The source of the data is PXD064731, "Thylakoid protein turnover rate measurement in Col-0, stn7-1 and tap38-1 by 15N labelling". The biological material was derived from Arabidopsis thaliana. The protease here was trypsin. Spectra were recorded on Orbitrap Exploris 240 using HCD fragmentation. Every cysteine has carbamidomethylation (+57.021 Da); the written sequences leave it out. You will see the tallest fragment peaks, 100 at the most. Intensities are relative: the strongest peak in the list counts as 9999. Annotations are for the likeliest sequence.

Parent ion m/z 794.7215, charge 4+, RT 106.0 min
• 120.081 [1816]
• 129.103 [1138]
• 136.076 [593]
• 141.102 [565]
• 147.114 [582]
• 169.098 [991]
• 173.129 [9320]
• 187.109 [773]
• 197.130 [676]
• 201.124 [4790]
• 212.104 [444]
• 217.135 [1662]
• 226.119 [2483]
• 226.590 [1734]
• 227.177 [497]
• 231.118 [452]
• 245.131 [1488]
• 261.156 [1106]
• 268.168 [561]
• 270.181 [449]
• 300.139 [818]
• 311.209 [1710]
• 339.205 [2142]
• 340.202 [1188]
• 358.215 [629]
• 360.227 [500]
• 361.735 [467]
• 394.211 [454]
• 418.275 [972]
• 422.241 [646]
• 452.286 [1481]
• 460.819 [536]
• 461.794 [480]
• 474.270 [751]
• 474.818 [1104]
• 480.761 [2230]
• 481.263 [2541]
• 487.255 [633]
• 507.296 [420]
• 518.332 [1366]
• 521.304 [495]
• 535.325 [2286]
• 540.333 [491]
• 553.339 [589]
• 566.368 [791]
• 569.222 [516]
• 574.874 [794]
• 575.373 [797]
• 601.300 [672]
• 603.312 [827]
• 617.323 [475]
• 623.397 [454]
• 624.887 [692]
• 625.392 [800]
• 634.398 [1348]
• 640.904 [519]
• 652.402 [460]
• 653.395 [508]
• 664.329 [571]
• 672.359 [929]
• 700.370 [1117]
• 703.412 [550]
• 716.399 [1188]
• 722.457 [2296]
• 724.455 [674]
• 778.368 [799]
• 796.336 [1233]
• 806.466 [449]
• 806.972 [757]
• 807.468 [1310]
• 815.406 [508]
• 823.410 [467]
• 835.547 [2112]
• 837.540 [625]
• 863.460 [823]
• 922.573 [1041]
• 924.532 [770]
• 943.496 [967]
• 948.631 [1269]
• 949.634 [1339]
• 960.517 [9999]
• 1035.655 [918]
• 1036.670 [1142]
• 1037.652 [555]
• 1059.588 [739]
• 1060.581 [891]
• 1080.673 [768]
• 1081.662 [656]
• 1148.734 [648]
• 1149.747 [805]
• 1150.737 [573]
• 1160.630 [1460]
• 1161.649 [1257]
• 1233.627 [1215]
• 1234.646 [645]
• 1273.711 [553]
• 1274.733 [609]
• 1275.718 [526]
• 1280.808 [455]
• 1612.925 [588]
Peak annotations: 147.114 y1; 261.156 y2; 360.227 y3; 474.270 y4; 603.312 y5; 716.399 y6; 863.460 y7; 960.517 y8; 480.761 y8 2+; 1059.588 y9; 1160.630 y10; 1273.711 y11; 806.466 y15 2+; 201.124 b2; 653.395 b6; 922.573 b9; 461.794 b9 2+; 1035.655 b10; 518.332 b10 2+; 1148.734 b11; 574.874 b11 2+; 129.103 y1-H2O; 943.496 y8-NH3; 394.211 b4-H2O; 566.368 b11-NH3 2+; 173.129 a2; 270.181 a3; 141.102 internal PA-CO; 169.098 internal PA; 187.109 internal VS; 197.130 internal VP; 212.104 internal PN; 217.135 internal LM-CO; 226.119 internal PAG; 227.177 internal LL; 231.118 internal MV; 245.131 internal LM; 268.168 internal VPA; 339.205 internal PAGL; 358.215 internal LLM; 452.286 internal PAGLL; 487.255 internal PFLE; 553.339 internal PAGLLT; 601.300 internal PFLEN; 700.370 internal PFLENV; 120.081 imm F; 481.263 y8 2+ isotope; 575.373 b11 2+ isotope; 806.972 y15 2+ isotope; 807.468 y15 2+ 2nd isotope; 1149.747 b11 isotope
Proposed peptide: TVPNKLLGVLLMVSVPAGLLTVPFLENVNK
Conf.: 99%
PTMs: none
Molecular formula: C148H251N35O39S
Mass error: +3.6 ppm
Backbone bonds with an ion: 17 of 29
Taxon: Arabidopsis thaliana
Observed mass: 3174.857 Da